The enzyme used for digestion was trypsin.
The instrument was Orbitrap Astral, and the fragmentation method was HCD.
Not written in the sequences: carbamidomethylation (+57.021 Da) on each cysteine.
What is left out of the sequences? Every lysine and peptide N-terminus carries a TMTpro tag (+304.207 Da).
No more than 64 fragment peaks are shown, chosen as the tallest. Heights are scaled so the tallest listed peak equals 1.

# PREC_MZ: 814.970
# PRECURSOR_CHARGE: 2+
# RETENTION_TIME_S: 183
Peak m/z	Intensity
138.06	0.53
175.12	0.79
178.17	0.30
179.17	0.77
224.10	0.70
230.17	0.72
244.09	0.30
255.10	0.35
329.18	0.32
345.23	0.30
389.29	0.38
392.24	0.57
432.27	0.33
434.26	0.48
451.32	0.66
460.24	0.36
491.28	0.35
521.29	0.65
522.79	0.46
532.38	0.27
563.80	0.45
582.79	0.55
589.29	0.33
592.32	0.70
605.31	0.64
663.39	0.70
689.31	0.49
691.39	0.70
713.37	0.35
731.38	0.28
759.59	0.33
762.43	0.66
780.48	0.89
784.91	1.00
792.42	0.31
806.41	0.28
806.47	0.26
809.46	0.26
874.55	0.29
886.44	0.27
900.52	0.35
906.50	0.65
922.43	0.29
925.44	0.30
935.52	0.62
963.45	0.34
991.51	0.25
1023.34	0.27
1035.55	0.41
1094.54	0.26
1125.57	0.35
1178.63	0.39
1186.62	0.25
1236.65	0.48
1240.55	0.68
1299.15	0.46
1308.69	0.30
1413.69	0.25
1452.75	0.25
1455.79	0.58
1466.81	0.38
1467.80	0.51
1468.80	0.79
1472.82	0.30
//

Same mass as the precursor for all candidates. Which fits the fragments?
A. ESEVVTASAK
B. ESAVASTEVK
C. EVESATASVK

ESAVASTEVK, listed as B. Matches among the b and y ions: 4 for A, 8 for B and 3 for C.

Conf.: high
Identified fragments:
434.26	b1
451.32	y1
521.29	b2
532.38	y2-18
592.32	b3
691.39	b4
762.43	b5
780.48	y4
806.47	precursor-17^2+
1178.63	b9